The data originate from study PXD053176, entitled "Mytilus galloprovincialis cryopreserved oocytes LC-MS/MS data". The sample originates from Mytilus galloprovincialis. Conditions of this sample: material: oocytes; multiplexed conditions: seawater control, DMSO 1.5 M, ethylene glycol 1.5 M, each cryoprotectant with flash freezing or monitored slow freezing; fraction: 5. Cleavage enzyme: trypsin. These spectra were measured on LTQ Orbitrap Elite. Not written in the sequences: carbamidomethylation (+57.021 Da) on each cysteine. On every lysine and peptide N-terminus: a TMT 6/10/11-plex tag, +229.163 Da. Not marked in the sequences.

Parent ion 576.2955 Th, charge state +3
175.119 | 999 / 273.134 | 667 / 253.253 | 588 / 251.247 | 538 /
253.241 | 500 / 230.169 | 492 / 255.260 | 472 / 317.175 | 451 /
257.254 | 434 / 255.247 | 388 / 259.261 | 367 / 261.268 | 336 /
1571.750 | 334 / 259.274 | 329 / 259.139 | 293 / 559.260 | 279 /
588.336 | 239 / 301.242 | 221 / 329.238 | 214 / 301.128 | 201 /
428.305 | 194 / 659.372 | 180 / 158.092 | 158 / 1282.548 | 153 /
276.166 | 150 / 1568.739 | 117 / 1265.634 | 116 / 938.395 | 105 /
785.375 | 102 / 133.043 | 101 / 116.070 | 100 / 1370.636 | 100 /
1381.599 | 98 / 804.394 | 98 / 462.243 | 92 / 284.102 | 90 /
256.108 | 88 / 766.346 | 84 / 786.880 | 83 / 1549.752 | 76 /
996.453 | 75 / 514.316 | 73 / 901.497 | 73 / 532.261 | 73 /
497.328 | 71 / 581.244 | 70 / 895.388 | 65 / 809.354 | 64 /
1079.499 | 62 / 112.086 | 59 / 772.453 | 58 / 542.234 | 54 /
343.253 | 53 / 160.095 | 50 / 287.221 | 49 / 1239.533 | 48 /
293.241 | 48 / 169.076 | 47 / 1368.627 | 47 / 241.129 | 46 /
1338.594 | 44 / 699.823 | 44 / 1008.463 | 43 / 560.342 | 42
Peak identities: y(1) +R (175.119) | y(2) +T (276.166) | y(3) +W (462.243) | y(6) +VEN (804.394) | y(11)++ (699.823) | b(1) +V (329.238) | b(2) +V (428.305) | b(3) +C (588.336) | b(4) +A (659.372) | b(5) +I (772.453) | b(9) (1265.634) | y(1)-NH3 (158.092) | y(2)-NH3 (259.139) | y(4)-NH3 (559.260) | y(7)-NH3 (938.395) | y(10)-NH3 (1282.548) | a(1) (301.242) | a(3) (560.342) | immonium R-NH3 (112.086) | immonium C(cam) (133.043) | cleaved tag (230.169)
Ranked matches:
1) VVCAIEVENWTR plus a sodium ion in place of a proton (+21.982 Da), site not determined | 0.90
From protein: Uncharacterized protein (MGAL_10B016888, A0A8B6EW25); Species: Mytilus galloprovincialis; Observed mass: 1725.865 Da